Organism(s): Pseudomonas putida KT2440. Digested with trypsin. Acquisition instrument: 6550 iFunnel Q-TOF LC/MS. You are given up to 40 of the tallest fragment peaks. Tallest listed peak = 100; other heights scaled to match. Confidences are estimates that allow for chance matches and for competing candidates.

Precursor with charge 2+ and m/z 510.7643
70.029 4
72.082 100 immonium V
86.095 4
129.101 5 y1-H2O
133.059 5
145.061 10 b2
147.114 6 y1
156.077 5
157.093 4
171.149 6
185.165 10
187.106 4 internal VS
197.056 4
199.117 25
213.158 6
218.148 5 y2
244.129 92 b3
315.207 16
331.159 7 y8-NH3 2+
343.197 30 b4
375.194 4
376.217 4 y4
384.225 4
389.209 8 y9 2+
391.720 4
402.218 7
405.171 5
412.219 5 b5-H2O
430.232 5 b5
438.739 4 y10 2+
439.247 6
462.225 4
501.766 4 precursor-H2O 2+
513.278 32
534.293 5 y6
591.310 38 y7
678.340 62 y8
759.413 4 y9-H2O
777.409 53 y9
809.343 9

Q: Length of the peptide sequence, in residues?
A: It contains 12 residues.

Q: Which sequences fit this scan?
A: SGVVSGSAASAK (0.99)